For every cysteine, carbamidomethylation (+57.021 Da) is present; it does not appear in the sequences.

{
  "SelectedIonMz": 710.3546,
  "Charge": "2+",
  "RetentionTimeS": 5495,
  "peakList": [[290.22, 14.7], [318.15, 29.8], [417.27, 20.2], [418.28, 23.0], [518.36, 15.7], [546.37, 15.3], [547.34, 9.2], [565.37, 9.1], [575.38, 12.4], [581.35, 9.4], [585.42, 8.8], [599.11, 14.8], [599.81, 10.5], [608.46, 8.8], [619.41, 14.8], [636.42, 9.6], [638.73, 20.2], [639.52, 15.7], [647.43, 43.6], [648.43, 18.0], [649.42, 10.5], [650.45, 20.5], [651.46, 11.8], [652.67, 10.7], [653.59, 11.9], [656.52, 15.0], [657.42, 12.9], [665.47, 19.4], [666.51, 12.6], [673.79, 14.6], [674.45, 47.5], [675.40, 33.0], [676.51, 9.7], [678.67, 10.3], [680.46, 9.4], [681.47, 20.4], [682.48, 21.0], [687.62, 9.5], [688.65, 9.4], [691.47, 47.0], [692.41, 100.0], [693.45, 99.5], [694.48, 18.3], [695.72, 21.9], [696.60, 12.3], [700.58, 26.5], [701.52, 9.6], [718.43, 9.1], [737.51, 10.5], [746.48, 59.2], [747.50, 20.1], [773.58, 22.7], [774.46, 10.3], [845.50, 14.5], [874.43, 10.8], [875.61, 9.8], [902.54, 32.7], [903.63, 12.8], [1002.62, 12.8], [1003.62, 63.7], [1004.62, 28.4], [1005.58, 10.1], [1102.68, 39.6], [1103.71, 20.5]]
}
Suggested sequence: MWVTGVVTQGAS(fo)R
ID confidence: 85%
Also possible: none of these, 15%
Elemental formula: C61H98N18O19S
Intensity explained: 43%
Cleavages seen: 8 of 12
Protein match: Lactadherin (MFGE8, Q08431)
Observed mass: 1418.695 Da
Residues whose order the peaks leave open: M1-W2, G10-R13
What each peak is: 418.28: y4, 546.37: y5, 647.43: y6, 746.48: y7, 845.50: y8, 902.54: y9, 1003.62: y10, 1102.68: y11, 318.15: b2, 417.27: b3, 518.36: b4, 575.38: b5, 674.45: b6, 773.58: b7, 1002.62: b9, 290.22: y2 or a2, 648.43: y6+i, 747.50: y7+i, 774.46: b7+i, 903.63: y9+i, 1004.62: y10+i, 1103.71: y11+i

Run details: organism=Homo sapiens. Experimental condition: material: carotid atherosclerotic plaque tissue; clinical group: carotid atherosclerosis; method: SDS-PAGE in-gel tryptic digest, label-free LC-MS/MS; fraction: gel band 13. Peptides were generated by digestion with trypsin. Note that fragmentation was by CID. Fragment masses are of low resolution, good to about 0.5 m/z.